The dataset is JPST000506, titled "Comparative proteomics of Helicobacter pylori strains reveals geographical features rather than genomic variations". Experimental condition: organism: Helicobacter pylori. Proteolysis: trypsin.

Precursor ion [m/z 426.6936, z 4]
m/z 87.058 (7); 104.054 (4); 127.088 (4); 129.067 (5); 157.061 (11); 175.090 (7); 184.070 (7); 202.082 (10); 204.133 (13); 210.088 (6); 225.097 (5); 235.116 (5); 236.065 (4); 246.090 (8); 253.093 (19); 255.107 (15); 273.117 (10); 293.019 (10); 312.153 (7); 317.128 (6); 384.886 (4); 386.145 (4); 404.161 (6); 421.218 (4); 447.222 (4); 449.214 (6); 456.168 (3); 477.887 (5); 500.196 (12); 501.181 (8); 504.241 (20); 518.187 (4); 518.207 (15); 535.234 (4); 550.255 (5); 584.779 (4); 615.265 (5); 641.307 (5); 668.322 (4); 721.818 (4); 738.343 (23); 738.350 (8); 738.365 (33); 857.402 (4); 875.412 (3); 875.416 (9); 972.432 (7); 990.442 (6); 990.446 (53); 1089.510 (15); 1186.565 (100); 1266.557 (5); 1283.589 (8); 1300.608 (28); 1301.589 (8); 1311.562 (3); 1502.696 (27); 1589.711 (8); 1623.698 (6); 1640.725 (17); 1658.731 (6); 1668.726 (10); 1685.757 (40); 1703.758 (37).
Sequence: [Carbamidomethyl]-GSAMNPVDHPHGGGEGK [0.75]
Measured neutral mass: 1702.745 Da
Identified fragments: 1186.565 -> y12, 1703.758 -> p, 1300.608 -> y13, 1502.696 -> y15, 504.241 -> y6, 253.093 -> int DH, 1089.510 -> y11, 255.107 -> b3-H2O, 518.207 -> b5, 204.133 -> y2, 500.196 -> b5-H2O, 202.082 -> b2, 273.117 -> b3, 1283.589 -> y13-NH3, 738.350 -> y8, 501.181 -> b5-NH3, 246.090 -> int MN, 1589.711 -> y16, 972.432 -> y10-H2O, 184.070 -> b2-H2O, 312.153 -> y7-H2O^2+, 87.058 -> a1, 404.161 -> b4, 449.214 -> int PVDH, 990.442 -> y10, 317.128 -> int AMN, 615.265 -> b6, 235.116 -> int HP, 641.307 -> y7, 225.097 -> int DH-CO, 477.887 -> y14^3+, 104.054 -> imm. M, 447.222 -> y5, 535.234 -> int PHGGGE, 857.402 -> y9-H2O, 584.779 -> y12-H2O^2+, 386.145 -> b4-H2O, 875.412 -> y9